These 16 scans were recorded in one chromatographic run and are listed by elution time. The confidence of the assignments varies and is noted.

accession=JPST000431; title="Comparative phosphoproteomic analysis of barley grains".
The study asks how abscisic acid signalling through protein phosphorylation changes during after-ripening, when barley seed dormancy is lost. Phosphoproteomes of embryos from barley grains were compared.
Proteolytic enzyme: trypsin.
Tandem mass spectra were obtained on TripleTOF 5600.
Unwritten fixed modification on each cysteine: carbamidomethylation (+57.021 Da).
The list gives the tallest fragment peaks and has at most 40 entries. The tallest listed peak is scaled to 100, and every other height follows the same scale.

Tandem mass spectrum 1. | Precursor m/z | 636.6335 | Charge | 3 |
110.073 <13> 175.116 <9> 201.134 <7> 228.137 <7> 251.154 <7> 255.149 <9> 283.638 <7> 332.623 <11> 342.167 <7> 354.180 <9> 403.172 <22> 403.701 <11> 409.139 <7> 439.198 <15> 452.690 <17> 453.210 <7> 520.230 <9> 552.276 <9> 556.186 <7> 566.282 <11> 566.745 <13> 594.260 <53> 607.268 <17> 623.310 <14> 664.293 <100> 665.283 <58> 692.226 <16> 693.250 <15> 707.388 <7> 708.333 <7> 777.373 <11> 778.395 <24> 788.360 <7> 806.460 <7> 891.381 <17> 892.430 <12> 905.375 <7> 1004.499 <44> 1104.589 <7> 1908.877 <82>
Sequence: KGS(+79.97)SDHLVLNIGSESER, probable / KGSS(+79.97)DHLVLNIGSESER, outside chance
These differ only in where the modification sits.
PTMs: phosphorylation on S3
Precursor neutral mass: 1906.879 Da
Fragment ions for the first candidate: 110.073 [immonium H], 175.116 [y1], 255.149 [b3-H3PO4], 354.180 [b7-H3PO4(2+)], 403.172 [b7(2+)], 453.210 [internal SDHL], 520.230 [y4], 594.260 [b6-H3PO4], 607.268 [y5], 664.293 [y6], 777.373 [y7], 778.395 [y14(2+)], 1004.499 [y9]

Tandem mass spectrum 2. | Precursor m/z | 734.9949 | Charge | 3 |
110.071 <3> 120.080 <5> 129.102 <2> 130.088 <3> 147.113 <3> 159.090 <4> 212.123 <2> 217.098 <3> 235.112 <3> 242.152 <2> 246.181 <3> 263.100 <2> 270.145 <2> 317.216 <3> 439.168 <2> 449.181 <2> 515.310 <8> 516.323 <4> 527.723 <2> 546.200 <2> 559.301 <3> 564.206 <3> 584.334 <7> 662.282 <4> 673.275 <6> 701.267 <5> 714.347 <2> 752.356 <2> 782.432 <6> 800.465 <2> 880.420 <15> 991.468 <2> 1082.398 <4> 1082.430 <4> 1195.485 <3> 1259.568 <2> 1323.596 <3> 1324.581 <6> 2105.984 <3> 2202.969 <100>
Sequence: FDWDHPM(+15.99)HLQPTS(+79.97)PTAVK, probable
PTMs: oxidation on M7 and phosphorylation on S13
Precursor neutral mass: 2201.963 Da
Fragment ions: 110.071 [immonium H], 120.080 [immonium F], 129.102 [y1-H2O], 130.088 [y1-NH3], 147.113 [y1], 159.090 [immonium W], 235.112 [a2], 246.181 [y2], 263.100 [b2], 270.145 [internal PTA], 317.216 [y3], 449.181 [b3], 515.310 [y5], 546.200 [b4-H2O], 564.206 [b4], 584.334 [y6-H3PO4], 662.282 [b10(2+)], 673.275 [a5], 701.267 [b5], 782.432 [y8-H3PO4], 880.420 [y8], 991.468 [y9-NH3], 1082.430 [b8], 1195.485 [b9], 2202.969 [precursor]

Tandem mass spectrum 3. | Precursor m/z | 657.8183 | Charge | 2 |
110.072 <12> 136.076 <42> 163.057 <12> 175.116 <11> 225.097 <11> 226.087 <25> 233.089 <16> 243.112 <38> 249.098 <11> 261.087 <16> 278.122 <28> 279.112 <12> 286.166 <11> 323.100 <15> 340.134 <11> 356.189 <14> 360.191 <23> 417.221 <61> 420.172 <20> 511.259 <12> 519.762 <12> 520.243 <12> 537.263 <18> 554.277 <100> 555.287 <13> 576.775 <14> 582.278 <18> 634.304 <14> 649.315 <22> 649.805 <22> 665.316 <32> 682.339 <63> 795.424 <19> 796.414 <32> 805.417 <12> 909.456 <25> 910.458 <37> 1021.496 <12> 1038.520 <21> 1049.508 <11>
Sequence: YNQNLQHGGGAR, secure
PTMs: none
Precursor neutral mass: 1313.622 Da
Fragment ions: 110.072 [immonium H], 136.076 [immonium Y], 175.116 [y1], 261.087 [b2-NH3], 417.221 [y5], 537.263 [y6-NH3], 554.277 [y6], 649.315 [precursor-NH3(2+)], 665.316 [y7-NH3], 682.339 [y7], 795.424 [y8], 909.456 [y9]

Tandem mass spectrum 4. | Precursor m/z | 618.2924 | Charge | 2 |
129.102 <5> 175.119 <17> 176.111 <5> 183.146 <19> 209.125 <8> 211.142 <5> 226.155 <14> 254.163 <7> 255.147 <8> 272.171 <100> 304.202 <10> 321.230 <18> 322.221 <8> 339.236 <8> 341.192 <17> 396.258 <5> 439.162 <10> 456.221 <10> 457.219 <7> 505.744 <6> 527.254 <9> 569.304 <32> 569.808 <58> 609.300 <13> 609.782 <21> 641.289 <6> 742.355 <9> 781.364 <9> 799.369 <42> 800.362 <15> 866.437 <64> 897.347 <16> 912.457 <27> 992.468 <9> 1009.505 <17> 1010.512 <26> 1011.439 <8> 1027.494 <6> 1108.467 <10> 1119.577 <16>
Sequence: KPLGTNADS(+79.97)PR, secure
PTMs: phosphorylation on S9
Precursor neutral mass: 1234.570 Da
Fragment ions: 175.119 [y1], 183.146 [internal PL-CO], 209.125 [b2-NH3], 211.142 [internal PL], 226.155 [b2], 255.147 [y2-NH3], 272.171 [y2], 321.230 [b3-H2O], 339.236 [b3], 341.192 [y3-H3PO4], 396.258 [b4], 439.162 [y3], 456.221 [y4-H3PO4], 527.254 [y5-H3PO4], 569.304 [precursor-H3PO4(2+)], 609.782 [precursor-NH3(2+)], 641.289 [y6-H3PO4], 742.355 [y7-H3PO4], 799.369 [y8-H3PO4], 866.437 [b9-H3PO4], 897.347 [y8], 912.457 [y9-H3PO4], 1009.505 [y10-H3PO4]

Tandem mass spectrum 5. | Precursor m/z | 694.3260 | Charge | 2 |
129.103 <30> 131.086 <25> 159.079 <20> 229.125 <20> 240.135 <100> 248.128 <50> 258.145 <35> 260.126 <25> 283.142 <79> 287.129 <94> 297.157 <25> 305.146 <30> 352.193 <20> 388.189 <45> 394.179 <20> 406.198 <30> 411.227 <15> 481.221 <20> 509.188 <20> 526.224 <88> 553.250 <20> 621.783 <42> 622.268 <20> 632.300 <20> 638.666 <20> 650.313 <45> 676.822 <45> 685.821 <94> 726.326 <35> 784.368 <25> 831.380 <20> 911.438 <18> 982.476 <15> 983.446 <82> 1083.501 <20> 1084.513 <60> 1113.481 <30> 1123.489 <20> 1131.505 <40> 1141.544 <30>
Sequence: KEPGQAGDAGATGTGA, probable
PTMs: none
Precursor neutral mass: 1386.637 Da
Fragment ions: 240.135 [b2-H2O], 248.128 [y3], 258.145 [b2], 260.126 [internal TGT], 283.142 [internal PGQ], 305.146 [y4], 388.189 [y5-H2O], 406.198 [y5], 650.313 [b7-H2O], 685.821 [precursor-NH3(2+)], 911.438 [b10], 982.476 [b11], 1083.501 [b12], 1113.481 [y14-NH3], 1123.489 [b13-NH3]

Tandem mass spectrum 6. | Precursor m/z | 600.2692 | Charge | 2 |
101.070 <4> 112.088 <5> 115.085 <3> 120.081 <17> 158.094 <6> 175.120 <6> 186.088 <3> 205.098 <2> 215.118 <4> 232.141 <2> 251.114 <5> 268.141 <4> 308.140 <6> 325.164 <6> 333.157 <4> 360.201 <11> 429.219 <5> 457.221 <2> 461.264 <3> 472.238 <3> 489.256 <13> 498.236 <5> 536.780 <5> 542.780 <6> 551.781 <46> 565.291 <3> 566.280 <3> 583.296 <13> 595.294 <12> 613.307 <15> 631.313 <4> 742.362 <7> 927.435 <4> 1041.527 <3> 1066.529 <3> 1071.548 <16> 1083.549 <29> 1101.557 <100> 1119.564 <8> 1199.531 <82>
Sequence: FGQRPSS(+79.97)GAGR, favoured / FGQRPS(+79.97)SGAGR, outside chance
These differ only in where the modification sits.
Precursor neutral mass: 1198.524 Da
Fragment ions for the first candidate: 101.070 [immonium Q], 112.088 [immonium R-NH3], 120.081 [immonium F], 158.094 [y1-NH3], 175.120 [y1], 186.088 [internal GAG], 205.098 [b2], 215.118 [y2-NH3], 232.141 [y2], 333.157 [b3], 360.201 [y4], 429.219 [y5-H3PO4], 461.264 [a4], 489.256 [b4], 613.307 [y7-H3PO4], 742.362 [b7-H3PO4], 1199.531 [precursor]

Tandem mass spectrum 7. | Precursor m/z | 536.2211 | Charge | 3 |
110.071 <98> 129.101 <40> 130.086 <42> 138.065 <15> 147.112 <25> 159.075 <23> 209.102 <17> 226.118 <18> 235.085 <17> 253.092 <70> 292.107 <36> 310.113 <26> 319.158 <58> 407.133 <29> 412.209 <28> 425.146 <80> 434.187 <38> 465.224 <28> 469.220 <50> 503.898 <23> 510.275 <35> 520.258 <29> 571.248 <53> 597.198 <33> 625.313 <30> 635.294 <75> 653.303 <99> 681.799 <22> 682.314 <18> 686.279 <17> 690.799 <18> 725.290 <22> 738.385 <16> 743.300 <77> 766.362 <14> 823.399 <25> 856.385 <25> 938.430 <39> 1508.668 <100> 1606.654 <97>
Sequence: DAS(+79.97)RGPSLGDHDGDK, probable / DASRGPS(+79.97)LGDHDGDK, outside chance
These differ only in where the modification sits.
PTMs: phosphorylation on S3
Precursor neutral mass: 1605.641 Da
Fragment ions for the first candidate: 110.071 [immonium H], 129.101 [y1-H2O], 130.086 [y1-NH3], 147.112 [y1], 159.075 [a2], 253.092 [internal DH], 310.113 [internal GDH], 319.158 [y3], 412.209 [b9-H3PO4(2+)], 425.146 [internal GDHD], 434.187 [y4], 469.220 [b5-H3PO4], 571.248 [y5], 653.303 [b7-H3PO4], 681.799 [b14-H3PO4(2+)], 686.279 [y6], 725.290 [y7-H2O], 743.300 [y7], 823.399 [b9-H3PO4], 856.385 [y8], 938.430 [b10-H3PO4], 1606.654 [precursor]

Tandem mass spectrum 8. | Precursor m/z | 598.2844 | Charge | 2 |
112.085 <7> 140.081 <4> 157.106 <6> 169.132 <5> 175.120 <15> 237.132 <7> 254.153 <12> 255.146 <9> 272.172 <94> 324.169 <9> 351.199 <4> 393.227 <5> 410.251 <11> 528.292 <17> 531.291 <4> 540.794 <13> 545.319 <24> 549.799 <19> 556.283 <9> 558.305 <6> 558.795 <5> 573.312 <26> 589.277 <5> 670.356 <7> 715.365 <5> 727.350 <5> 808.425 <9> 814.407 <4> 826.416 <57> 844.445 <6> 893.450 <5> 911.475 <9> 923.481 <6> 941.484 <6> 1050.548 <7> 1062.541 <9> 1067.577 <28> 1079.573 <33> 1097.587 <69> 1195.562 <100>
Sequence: RPVGYPSS(+79.97)PR, probable
PTMs: phosphorylation on S8
Precursor neutral mass: 1194.554 Da
Fragment ions: 175.120 [y1], 237.132 [b2-NH3], 255.146 [y2-NH3], 272.172 [y2], 393.227 [b4-NH3], 410.251 [b4], 545.319 [a5], 556.283 [b5-NH3], 573.312 [b5], 589.277 [precursor-H2O(2+)], 670.356 [b6], 826.416 [b8-H3PO4], 844.445 [y8-H3PO4], 923.481 [b9-H3PO4], 941.484 [y9-H3PO4], 1195.562 [precursor]

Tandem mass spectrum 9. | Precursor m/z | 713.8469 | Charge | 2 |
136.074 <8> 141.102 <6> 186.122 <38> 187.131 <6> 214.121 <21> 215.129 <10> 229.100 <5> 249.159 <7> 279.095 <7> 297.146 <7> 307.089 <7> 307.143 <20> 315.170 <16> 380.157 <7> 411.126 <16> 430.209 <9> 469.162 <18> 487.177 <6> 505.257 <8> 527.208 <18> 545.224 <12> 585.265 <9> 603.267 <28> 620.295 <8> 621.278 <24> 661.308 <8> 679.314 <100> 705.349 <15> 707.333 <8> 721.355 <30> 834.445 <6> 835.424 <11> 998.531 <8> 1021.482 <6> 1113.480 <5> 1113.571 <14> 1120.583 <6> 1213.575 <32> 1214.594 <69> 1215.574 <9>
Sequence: NVTDYITDVVCK, secure
PTMs: only the fixed ones
Precursor neutral mass: 1425.679 Da
Fragment ions: 136.074 [immonium Y], 186.122 [a2], 214.121 [b2], 307.143 [y2], 315.170 [b3], 721.355 [y6], 834.445 [y7], 1021.482 [b9], 1213.575 [y10]

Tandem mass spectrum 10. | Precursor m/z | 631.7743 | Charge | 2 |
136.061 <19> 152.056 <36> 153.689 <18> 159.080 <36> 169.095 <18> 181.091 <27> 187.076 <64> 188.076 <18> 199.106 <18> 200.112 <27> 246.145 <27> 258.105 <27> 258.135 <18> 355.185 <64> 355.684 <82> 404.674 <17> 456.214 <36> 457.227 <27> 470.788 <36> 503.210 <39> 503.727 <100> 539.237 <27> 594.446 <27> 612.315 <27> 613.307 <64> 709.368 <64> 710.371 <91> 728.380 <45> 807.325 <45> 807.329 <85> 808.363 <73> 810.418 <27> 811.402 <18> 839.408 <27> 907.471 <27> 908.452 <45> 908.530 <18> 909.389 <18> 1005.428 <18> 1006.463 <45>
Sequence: DAAPTPPAES(+79.97)AR, probable
PTMs: phosphorylation on S10
Precursor neutral mass: 1261.534 Da
Fragment ions: 258.105 [b3], 355.185 [y7-H3PO4(2+)], 456.214 [b5], 612.315 [y6-H3PO4], 709.368 [y7-H3PO4], 807.329 [y7], 810.418 [y8-H3PO4], 907.471 [y9-H3PO4], 1005.428 [y9]

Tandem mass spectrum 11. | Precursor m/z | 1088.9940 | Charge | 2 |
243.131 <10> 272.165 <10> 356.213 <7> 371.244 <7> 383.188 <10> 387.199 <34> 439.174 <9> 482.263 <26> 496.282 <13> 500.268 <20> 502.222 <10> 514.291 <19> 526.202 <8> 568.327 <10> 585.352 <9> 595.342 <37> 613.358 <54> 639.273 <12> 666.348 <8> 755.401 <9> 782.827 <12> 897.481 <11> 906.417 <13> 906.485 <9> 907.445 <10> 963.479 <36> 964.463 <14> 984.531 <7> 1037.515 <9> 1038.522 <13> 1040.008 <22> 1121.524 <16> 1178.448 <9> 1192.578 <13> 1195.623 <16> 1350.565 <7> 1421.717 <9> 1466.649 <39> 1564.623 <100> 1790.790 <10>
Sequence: LELSAVPSSYYS(+79.97)GQLDPDR, favoured / LELSAVPSS(+79.97)YYSGQLDPDR, outside chance
These differ only in where the modification sits.
Precursor neutral mass: 2175.973 Da
Fragment ions for the first candidate: 243.131 [b2], 356.213 [b3], 387.199 [y3], 496.282 [b5-H2O], 502.222 [y4], 514.291 [b5], 595.342 [b6-H2O], 613.358 [b6], 782.827 [y13(2+)], 1040.008 [precursor-H3PO4(2+)], 1192.578 [b11-H2O], 1466.649 [y13-H3PO4], 1564.623 [y13], 1790.790 [b16]

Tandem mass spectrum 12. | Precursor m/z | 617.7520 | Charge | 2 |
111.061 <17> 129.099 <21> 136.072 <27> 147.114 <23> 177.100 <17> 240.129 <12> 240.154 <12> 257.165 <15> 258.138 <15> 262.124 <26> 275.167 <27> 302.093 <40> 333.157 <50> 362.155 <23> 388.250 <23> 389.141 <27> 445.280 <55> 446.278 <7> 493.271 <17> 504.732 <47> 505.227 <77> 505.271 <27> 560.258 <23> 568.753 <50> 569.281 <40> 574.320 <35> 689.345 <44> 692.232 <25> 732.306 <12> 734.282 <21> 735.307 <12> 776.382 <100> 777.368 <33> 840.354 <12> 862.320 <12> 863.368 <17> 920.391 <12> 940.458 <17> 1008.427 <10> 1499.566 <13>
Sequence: AGS(+79.97)YSDEGLQK, secure
PTMs: phosphorylation on S3
Precursor neutral mass: 1233.489 Da
Fragment ions: 147.114 [y1], 275.167 [y2], 388.250 [y3], 445.280 [y4], 504.732 [y9-H3PO4(2+)], 568.753 [precursor-H3PO4(2+)], 574.320 [y5], 689.345 [y6], 776.382 [y7]

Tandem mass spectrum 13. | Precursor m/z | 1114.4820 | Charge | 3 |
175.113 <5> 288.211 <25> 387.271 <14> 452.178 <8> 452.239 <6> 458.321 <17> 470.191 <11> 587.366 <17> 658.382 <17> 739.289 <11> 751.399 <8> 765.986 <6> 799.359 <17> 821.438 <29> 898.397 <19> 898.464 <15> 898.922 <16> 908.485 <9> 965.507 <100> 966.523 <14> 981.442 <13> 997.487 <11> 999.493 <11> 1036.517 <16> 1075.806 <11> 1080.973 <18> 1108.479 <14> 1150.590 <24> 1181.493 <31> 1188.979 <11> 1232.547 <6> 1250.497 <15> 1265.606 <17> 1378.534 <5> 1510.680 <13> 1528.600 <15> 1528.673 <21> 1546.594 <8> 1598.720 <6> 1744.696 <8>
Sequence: (-17.03)-QGTEADTATHVSS(+79.97)PTPTSNMDNAGSYAEAVLR, uncertain / (-17.03)-QGTEADTATHVSSPT(+79.97)PTSNMDNAGSYAEAVLR, outside chance
These differ only in where the modification sits.
Precursor neutral mass: 3340.424 Da
Fragment ions for the first candidate: 387.271 [y3], 452.178 [b5-H2O], 470.191 [b5], 658.382 [y6], 739.289 [b8-H2O], 799.359 [y15(2+)], 821.438 [y7], 908.485 [y8], 965.507 [y9], 997.487 [y19(2+)], 1080.973 [y20(2+)], 1108.479 [precursor-H2O(3+)], 1150.590 [y11], 1181.493 [b12], 1188.979 [b23(2+)], 1265.606 [y12], 1510.680 [y14], 1528.600 [b15-H2O], 1546.594 [b15], 1744.696 [b17]

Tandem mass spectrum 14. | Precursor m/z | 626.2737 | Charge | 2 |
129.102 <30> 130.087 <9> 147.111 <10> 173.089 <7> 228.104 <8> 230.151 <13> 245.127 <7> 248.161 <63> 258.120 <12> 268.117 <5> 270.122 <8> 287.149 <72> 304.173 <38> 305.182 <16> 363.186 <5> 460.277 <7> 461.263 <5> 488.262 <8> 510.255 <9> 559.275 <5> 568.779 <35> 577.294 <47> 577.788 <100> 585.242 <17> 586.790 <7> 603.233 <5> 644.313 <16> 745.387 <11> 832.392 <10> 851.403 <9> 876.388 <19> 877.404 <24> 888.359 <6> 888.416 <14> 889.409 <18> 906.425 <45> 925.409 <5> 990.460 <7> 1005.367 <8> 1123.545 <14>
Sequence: FRPSSS(+79.97)FDTK, uncertain / FRPSS(+79.97)SFDTK, uncertain
These differ only in where the modification sits.
Precursor neutral mass: 1250.533 Da
Fragment ions for the first candidate: 129.102 [y1-H2O], 130.087 [y1-NH3], 147.111 [y1], 230.151 [y2-H2O], 248.161 [y2], 287.149 [b2-NH3], 304.173 [b2], 363.186 [y3], 488.262 [b4], 510.255 [y4], 577.294 [precursor-H3PO4(2+)], 644.313 [b6-H3PO4], 906.425 [b8-H3PO4]

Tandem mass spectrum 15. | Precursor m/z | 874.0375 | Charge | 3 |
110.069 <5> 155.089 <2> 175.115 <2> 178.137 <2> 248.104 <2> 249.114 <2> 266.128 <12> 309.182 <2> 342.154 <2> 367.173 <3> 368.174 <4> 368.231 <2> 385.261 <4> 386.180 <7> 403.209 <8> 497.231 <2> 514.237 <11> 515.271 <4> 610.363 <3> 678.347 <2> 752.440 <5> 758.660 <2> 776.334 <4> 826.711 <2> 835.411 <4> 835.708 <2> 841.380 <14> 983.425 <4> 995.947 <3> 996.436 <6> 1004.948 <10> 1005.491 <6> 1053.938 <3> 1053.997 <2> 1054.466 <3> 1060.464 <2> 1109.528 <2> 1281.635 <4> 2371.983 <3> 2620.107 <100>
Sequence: FTHQPTS(+79.97)DDDDEEDRAAPQPLR, uncertain / FTHQPT(+79.97)SDDDDEEDRAAPQPLR, outside chance
These differ only in where the modification sits.
Precursor neutral mass: 2619.091 Da
Fragment ions for the first candidate: 110.069 [immonium H], 175.115 [y1], 249.114 [b4-NH3(2+)], 367.173 [internal THQ], 368.174 [b3-H2O], 368.231 [y3-NH3], 385.261 [y3], 386.180 [b3], 514.237 [b4], 610.363 [y5], 752.440 [y7], 841.380 [precursor-H3PO4(3+)], 1004.948 [y18-H3PO4(2+)], 1053.938 [y18(2+)], 1281.635 [y11], 2371.983 [y20]

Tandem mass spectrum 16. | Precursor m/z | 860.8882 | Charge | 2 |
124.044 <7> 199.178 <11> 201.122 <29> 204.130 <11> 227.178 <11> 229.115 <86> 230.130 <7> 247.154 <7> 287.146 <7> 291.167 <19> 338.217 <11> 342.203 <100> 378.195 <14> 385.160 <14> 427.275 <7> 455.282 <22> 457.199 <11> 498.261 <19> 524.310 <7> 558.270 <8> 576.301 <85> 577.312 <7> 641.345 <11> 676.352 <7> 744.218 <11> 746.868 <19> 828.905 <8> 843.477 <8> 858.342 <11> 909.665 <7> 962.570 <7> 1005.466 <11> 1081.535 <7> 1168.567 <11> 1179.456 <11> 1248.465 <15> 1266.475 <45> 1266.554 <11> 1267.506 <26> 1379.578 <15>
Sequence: VELLSSSM(+15.99)TT(+79.97)PTSSGK, uncertain / VELLSSSM(+15.99)T(+79.97)TPTSSGK, outside chance / VELLSSS(+79.97)M(+15.99)TTPTSSGK, outside chance
These differ only in where the modification sits.
Precursor neutral mass: 1719.762 Da
Fragment ions for the first candidate: 201.122 [a2], 204.130 [y2], 229.115 [b2], 291.167 [y3], 342.203 [b3], 378.195 [y4], 455.282 [b4], 524.310 [b5-H2O], 576.301 [y6], 858.342 [y8], 1179.456 [y11], 1248.465 [y12-H2O], 1266.475 [y12], 1379.578 [y13]